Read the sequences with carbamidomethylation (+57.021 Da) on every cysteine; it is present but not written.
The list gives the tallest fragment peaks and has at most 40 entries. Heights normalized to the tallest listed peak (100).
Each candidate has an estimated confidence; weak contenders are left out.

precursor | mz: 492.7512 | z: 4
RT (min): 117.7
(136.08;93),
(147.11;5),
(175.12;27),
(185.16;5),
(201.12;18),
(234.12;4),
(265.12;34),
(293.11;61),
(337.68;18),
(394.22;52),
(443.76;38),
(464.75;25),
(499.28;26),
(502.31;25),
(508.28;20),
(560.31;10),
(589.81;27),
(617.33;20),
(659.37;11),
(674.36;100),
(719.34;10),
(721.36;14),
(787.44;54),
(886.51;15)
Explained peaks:
y1: 175.12
y4: 502.31
y5: 617.33
y6: 674.36
y6++: 337.68
y7: 787.44
y7++: 394.22
y8: 886.51
y8++: 443.76
y9++: 508.28
y10++: 589.81
b6: 719.34
y9-H2O++: 499.28
internal YE-CO: 265.12
internal YE: 293.11
imm Y: 136.08
Suggested sequence: FKEANEAYEVLGDAQKR (very high, 99%)
Modifications: none
Molecular formula: C86H134N24O29
Monoisotopic mass: 1966.9749 Da
Precursor mass error: +0.4 ppm
Backbone bonds with an ion: 9 of 16
Organism: Pseudomonas putida
Observed mass: 1966.976 Da
Order not shown by the fragments: F1-E6, A14-K16

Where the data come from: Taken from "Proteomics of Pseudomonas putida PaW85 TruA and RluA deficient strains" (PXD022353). In terms of species, the sample is from Pseudomonas putida KT2440. Digested with trypsin. Instrument = LTQ Orbitrap XL.